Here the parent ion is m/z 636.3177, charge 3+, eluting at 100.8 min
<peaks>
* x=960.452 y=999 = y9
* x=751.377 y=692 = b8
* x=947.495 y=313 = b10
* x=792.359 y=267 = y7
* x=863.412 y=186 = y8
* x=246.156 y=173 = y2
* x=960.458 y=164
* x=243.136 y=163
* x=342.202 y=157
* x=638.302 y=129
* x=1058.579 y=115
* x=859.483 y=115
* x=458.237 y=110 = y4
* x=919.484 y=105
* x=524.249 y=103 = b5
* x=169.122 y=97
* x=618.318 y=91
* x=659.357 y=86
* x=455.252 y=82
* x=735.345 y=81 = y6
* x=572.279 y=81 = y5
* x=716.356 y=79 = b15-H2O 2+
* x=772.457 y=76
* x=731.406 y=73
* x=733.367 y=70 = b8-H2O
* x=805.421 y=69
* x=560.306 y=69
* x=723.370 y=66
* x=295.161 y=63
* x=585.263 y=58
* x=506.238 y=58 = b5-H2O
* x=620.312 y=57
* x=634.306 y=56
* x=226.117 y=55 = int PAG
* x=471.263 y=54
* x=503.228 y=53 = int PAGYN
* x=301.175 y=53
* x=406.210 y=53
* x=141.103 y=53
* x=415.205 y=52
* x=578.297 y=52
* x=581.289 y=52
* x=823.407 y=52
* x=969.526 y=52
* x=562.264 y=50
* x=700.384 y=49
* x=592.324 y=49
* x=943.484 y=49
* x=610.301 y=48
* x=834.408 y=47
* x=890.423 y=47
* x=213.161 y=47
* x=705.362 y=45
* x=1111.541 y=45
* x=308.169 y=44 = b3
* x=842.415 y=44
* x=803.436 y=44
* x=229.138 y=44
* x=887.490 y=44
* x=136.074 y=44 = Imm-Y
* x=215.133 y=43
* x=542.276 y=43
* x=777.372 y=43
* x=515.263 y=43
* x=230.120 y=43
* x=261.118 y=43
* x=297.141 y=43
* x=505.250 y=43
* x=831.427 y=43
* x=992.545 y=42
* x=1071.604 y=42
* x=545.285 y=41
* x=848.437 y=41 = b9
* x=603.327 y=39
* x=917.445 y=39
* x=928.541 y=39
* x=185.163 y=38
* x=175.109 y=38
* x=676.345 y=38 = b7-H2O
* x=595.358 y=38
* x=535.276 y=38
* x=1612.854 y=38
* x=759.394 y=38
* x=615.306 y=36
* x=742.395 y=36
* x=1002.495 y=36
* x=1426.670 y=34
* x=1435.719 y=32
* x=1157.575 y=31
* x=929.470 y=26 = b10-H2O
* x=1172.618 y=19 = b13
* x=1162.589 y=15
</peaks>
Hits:
1) GHLTDIGGPVPAGYNPDAR (0.99)
Formula: C83H127N25O27; Mass error: -1.1 ppm; Intensity explained: 46%; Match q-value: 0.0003; Stretches of unproven order: G1-L3, T4-D5, I6-G8, P16-D17, A18-R19

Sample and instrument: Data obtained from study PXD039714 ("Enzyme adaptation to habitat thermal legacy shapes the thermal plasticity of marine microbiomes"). Sample conditions: organism: marine sediment microbial community; material: marine sediment proteome. Proteins were cut into peptides with trypsin. Analysis was carried out on TripleTOF 5600.